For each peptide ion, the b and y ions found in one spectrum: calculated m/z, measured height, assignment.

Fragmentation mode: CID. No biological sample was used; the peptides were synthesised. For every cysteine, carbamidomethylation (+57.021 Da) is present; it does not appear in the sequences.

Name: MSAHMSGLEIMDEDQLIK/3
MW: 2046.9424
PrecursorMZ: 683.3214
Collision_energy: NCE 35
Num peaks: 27
260.197 4 y2
373.281 2 y3
472.702 9 b9(2+)
496.242 10 y8(2+)
501.340 3 y4
529.244 37 b10(2+)
552.784 10 y9(2+)
558.216 1 b5
594.764 23 b11(2+)
616.366 6 y5
617.305 5 y10(2+)
645.248 1 b6
652.278 21 b12(2+)
702.270 1 b7
716.799 7 b13(2+)
745.409 11 y6
774.312 5 b14(2+)
815.354 4 b8
838.342 8 b15(2+)
860.436 39 y7
894.884 26 b16(2+)
944.396 18 b9
951.426 100 b17(2+)
991.477 19 y8
1057.480 13 b10
1104.561 3 y9
1188.521 1 b11

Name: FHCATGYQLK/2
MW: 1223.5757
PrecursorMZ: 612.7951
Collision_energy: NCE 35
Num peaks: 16
260.197 2 y2
285.135 53 b2
388.255 2 y3
445.165 16 b3
470.731 1 y8(2+)
516.202 5 b4
539.742 38 b9(2+)
551.319 2 y4
617.250 1 b5
674.271 1 b6
709.388 13 y6
780.425 26 y7
837.335 3 b7
940.456 100 y8
965.393 5 b8
1078.477 6 b9

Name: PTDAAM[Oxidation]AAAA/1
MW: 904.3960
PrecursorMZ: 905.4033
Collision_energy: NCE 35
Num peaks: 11
314.135 1 b3
385.172 5 b4
456.209 4 b5
521.239 2 y6
592.276 1 y7
603.244 12 b6
674.281 19 b7
707.303 2 y8
745.319 64 b8
808.351 5 y9
816.356 100 b9

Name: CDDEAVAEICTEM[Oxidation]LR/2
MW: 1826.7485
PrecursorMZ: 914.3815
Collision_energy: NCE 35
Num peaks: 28
276.065 1 b2
288.203 2 y2
391.092 8 b3
435.238 6 y3
520.134 6 b4
564.281 7 y4
591.172 11 b5
619.299 1 y10(2+)
654.818 2 y11(2+)
665.329 15 y5
690.240 29 b6
761.277 18 b7
776.853 1 y13(2+)
825.359 69 y6
890.320 31 b8
938.443 49 y7
1003.404 35 b9
1067.486 50 y8
1138.523 100 y9
1163.434 9 b10
1237.592 25 y10
1264.482 4 b11
1308.629 12 y11
1393.525 7 b12
1437.671 2 y12
1540.560 3 b13
1552.698 1 y13
1653.644 5 b14

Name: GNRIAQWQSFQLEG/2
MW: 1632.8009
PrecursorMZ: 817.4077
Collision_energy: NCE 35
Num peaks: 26
318.166 4 y3
328.173 4 b3
413.720 1 b7(2+)
441.257 7 b4
446.225 5 y4
477.749 1 b8(2+)
512.294 11 b5
521.265 4 b9(2+)
593.293 6 y5
640.353 22 b6
658.828 9 b11(2+)
680.325 9 y6
715.370 45 b12(2+)
731.875 11 y12(2+)
779.892 100 b13(2+)
788.897 4 y13(2+)
808.384 63 y7
826.432 13 b7
954.490 27 b8
994.463 12 y8
1041.522 8 b9
1122.521 5 y9
1188.591 21 b10
1193.559 3 y10
1316.649 17 b11
1429.734 2 b12

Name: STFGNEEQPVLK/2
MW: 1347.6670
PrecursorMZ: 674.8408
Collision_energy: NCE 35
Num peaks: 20
260.197 8 y2
357.213 3 y6(2+)
359.265 2 y3
393.177 3 b4
456.318 72 y4
478.756 1 y8(2+)
507.220 4 b5
580.801 100 y10(2+)
584.377 16 y5
631.325 7 y11(2+)
636.262 8 b6
713.419 34 y6
765.305 4 b7
842.462 18 y7
893.364 23 b8
956.505 13 y8
1013.526 31 y9
1089.485 11 b10
1160.595 9 y10
1202.569 19 b11

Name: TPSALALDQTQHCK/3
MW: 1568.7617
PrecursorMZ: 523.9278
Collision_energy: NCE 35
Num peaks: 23
199.108 8 b2
307.143 4 y2
357.177 2 b4
401.187 5 y6(2+)
444.202 3 y3
458.701 4 y7(2+)
470.261 2 b5
515.243 8 y8(2+)
541.298 2 b6
550.761 10 y9(2+)
572.261 2 y4
607.303 24 y10(2+)
632.320 3 b12(2+)
642.822 19 y11(2+)
654.382 2 b7
673.309 3 y5
686.338 100 y12(2+)
712.335 1 b13(2+)
734.864 19 y13(2+)
769.409 3 b8
801.367 2 y6
916.394 2 y7
1029.478 1 y8

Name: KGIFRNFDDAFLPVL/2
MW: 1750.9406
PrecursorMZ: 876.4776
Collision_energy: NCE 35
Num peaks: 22
328.223 31 y3
441.307 8 y4
547.275 1 b9(2+)
582.793 2 b10(2+)
588.376 2 y5
602.377 2 b5
656.328 7 b11(2+)
659.413 3 y6
712.870 92 b12(2+)
716.420 2 b6
727.377 3 y12(2+)
761.396 28 b13(2+)
774.440 1 y7
810.930 100 b14(2+)
812.430 21 y14(2+)
863.489 2 b7
978.516 14 b8
1093.542 20 b9
1164.580 5 b10
1311.648 15 b11
1424.732 82 b12
1623.853 2 y14

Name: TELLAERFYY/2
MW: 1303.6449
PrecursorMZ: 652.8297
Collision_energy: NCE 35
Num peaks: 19
231.098 12 b2
344.182 46 b3
345.145 20 y2
407.227 5 b7(2+)
424.701 2 y6(2+)
457.266 11 b4
480.761 9 b8(2+)
492.213 9 y3
528.303 7 b5
537.785 11 y8(2+)
562.293 100 b9(2+)
648.314 3 y4
777.357 19 y5
813.446 14 b7
848.394 32 y6
960.515 41 b8
961.478 29 y7
1074.562 14 y8
1123.578 32 b9

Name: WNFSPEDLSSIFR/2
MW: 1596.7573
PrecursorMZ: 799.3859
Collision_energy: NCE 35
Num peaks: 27
301.130 14 b2
322.187 5 y2
435.271 6 y3
448.198 12 b3
483.748 1 y8(2+)
522.303 13 y4
532.275 10 y9(2+)
535.230 13 b4
575.791 2 y10(2+)
609.336 17 y5
632.283 3 b5
649.325 6 y11(2+)
706.346 1 y12(2+)
722.420 15 y6
761.325 3 b6
837.446 7 y7
876.352 7 b7
966.489 3 y8
989.436 5 b8
1063.542 100 y9
1076.468 4 b9
1150.574 46 y10
1163.500 2 b10
1276.584 3 b11
1297.642 36 y11
1411.685 2 y12
1423.653 2 b12

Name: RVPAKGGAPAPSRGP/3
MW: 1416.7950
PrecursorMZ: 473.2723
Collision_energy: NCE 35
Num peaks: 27
256.177 26 b2
257.143 17 y5(2+)
305.195 3 b6(2+)
333.706 2 b7(2+)
341.188 44 y7(2+)
369.224 20 b8(2+)
376.706 2 y8(2+)
405.217 1 y9(2+)
416.225 12 y4
417.751 5 b9(2+)
424.267 29 b4
453.269 14 b10(2+)
497.775 2 y11(2+)
513.278 85 y5
552.362 18 b5
581.820 4 y13(2+)
584.315 17 y6
609.383 3 b6
623.362 3 b13(2+)
631.354 5 y14(2+)
651.873 2 b14(2+)
666.405 3 b7
681.368 100 y7
737.442 47 b8
752.405 2 y8
809.426 3 y9
866.448 5 y10

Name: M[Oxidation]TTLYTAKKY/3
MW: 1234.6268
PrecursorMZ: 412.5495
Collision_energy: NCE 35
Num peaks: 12
182.081 15 y1
249.090 15 b2
305.682 19 y5(2+)
310.176 4 y2
387.213 38 y6(2+)
438.271 4 y3
443.755 31 y7(2+)
494.279 100 y8(2+)
509.308 8 y4
527.784 31 b9(2+)
544.803 46 y9(2+)
610.356 8 y5

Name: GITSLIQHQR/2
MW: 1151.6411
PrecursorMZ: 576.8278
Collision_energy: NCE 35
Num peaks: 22
175.119 4 y1
272.160 6 b3
303.178 8 y2
341.193 7 y5(2+)
359.193 4 b4
397.735 4 y6(2+)
425.743 5 b8(2+)
440.236 27 y3
441.251 15 y7(2+)
472.277 12 b5
489.772 4 b9(2+)
491.775 44 y8(2+)
548.317 11 y9(2+)
568.295 100 y4
585.361 2 b6
681.379 46 y5
713.419 2 b7
794.463 13 y6
850.478 8 b8
881.495 9 y7
978.537 7 b9
982.543 7 y8

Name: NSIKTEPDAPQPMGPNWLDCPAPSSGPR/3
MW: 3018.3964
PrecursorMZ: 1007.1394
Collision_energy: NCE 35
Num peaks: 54
337.179 1 b6(2+)
384.704 1 y8(2+)
443.261 2 b4
544.309 3 b5
578.774 2 y11(2+)
591.293 2 b11(2+)
600.310 15 y6
639.820 3 b12(2+)
671.347 3 y7
673.352 7 b6
705.340 2 b13(2+)
728.836 1 y13(2+)
733.851 5 b14(2+)
768.400 22 y8
770.404 4 b7
777.362 10 y14(2+)
782.377 2 b15(2+)
805.873 20 y15(2+)
839.399 5 b16(2+)
871.393 2 y16(2+)
885.431 13 b8
919.919 100 y17(2+)
928.431 19 y9
932.438 13 b17(2+)
956.468 19 b9
983.949 7 y18(2+)
988.980 44 b18(2+)
1032.475 27 y19(2+)
1043.458 18 y10
1046.494 7 b19(2+)
1053.521 4 b10
1067.994 12 y20(2+)
1125.507 3 y21(2+)
1126.509 12 b20(2+)
1156.542 11 y11
1174.033 20 y22(2+)
1175.036 12 b21(2+)
1181.580 32 b11
1210.554 16 b22(2+)
1238.555 3 y23(2+)
1259.080 2 b23(2+)
1278.632 3 b12
1289.078 6 y24(2+)
1302.597 3 b24(2+)
1342.621 5 y12
1346.113 3 b25(2+)
1353.126 7 y25(2+)
1374.623 3 b26(2+)
1409.673 9 b13
1453.184 2 y27(2+)
1466.694 4 b14
1553.717 4 y14
1610.738 6 y15
1838.831 4 y17